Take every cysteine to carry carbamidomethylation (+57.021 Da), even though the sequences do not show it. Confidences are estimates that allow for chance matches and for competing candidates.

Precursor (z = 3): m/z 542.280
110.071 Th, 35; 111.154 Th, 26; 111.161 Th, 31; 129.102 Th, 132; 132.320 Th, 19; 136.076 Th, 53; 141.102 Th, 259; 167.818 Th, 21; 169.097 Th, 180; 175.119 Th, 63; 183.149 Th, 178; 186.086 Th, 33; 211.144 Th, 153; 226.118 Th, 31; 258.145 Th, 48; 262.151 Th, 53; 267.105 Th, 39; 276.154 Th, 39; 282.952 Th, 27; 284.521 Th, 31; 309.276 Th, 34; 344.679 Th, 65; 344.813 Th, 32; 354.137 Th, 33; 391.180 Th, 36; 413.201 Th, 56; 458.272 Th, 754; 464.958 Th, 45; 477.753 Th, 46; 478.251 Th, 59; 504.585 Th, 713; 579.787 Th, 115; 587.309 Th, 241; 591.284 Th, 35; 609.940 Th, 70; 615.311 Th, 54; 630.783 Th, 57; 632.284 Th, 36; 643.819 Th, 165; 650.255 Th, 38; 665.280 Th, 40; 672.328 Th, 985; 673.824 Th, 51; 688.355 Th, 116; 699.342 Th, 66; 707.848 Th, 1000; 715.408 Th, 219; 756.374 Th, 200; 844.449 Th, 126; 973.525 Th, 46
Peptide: LPAGGAGEQEKEPVSR 99%
Chemical formula: C68H113N21O25 | Matched intensity: 81% | Protein: Putative uncharacterized protein CDRT15P3 (CDRT15P3, P0DPF6) | Taxon: Homo sapiens | Residues whose order the peaks leave open: G7-Q9, P13-V14
Fragment matches:
110.071 Th, 35 <?>; 111.154 Th, 26 <?>; 111.161 Th, 31 <?>; 129.102 Th, 132 <?>; 132.320 Th, 19 <?>; 136.076 Th, 53 <?>; 141.102 Th, 259 <int PA-CO>; 167.818 Th, 21 <?>; 169.097 Th, 180 <int PA>; 175.119 Th, 63 <y(1)>; 183.149 Th, 178 <a(2)>; 186.086 Th, 33 <int AGG>; 211.144 Th, 153 <b(2)>; 226.118 Th, 31 <int PAG>; 258.145 Th, 48 <int EK>; 262.151 Th, 53 <y(2)>; 267.105 Th, 39 <?>; 276.154 Th, 39 <?>; 282.952 Th, 27 <?>; 284.521 Th, 31 <?>; 309.276 Th, 34 <?>; 344.679 Th, 65 <?>; 344.813 Th, 32 <?>; 354.137 Th, 33 <?>; 391.180 Th, 36 <?>; 413.201 Th, 56 <int EPVS>; 458.272 Th, 754 <y(4)>; 464.958 Th, 45 <?>; 477.753 Th, 46 <y(8)-H2O^2>; 478.251 Th, 59 <?>; 504.585 Th, 713 <y(15)^3>; 579.787 Th, 115 <y(10)^2>; 587.309 Th, 241 <y(5)>; 591.284 Th, 35 <?>; 609.940 Th, 70 <?>; 615.311 Th, 54 <y(11)^2>; 630.783 Th, 57 <?>; 632.284 Th, 36 <?>; 643.819 Th, 165 <y(12)^2>; 650.255 Th, 38 <?>; 665.280 Th, 40 <?>; 672.328 Th, 985 <y(13)^2>; 673.824 Th, 51 <?>; 688.355 Th, 116 <?>; 699.342 Th, 66 <?>; 707.848 Th, 1000 <y(14)^2>; 715.408 Th, 219 <y(6)>; 756.374 Th, 200 <y(15)^2>; 844.449 Th, 126 <y(7)>; 973.525 Th, 46 <?>

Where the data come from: Derived from Homo sapiens. Acquired with HCD fragmentation.